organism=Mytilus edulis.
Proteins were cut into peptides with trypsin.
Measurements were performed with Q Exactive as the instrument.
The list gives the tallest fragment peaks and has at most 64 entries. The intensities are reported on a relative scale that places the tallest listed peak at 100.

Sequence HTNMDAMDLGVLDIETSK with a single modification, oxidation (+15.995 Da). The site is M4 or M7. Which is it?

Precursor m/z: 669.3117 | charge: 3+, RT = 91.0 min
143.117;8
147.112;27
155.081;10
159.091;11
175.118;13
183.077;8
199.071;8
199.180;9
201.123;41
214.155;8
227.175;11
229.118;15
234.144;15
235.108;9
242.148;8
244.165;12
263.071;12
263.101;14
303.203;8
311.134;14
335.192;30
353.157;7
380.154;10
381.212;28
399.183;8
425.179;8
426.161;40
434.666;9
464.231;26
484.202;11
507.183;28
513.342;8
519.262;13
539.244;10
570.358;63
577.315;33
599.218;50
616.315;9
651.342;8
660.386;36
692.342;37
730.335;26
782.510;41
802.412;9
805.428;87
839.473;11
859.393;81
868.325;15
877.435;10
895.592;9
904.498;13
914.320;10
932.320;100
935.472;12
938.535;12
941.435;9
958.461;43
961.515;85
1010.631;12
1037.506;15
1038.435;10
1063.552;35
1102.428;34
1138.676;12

There is a fit between b4 at 484.202 and b5 at 599.218 and M7, and none between b4 at 484.202 and b5 at 599.218 and M4. The modification is on M7: HTNMDAM(ox)DLGVLDIETSK.

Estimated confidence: 98%
Fragment annotation:
m/z 932.320: b8
m/z 805.428: y7
m/z 961.515: y9
m/z 599.218: b5
m/z 692.342: y6
m/z 1102.428: b10
m/z 577.315: y5
m/z 335.192: y3
m/z 147.112: y1
m/z 464.231: y4
m/z 234.144: y2
m/z 868.325: b8-CH4SO
m/z 904.498: y8
m/z 484.202: b4
m/z 914.320: b8-H2O
m/z 353.157: b3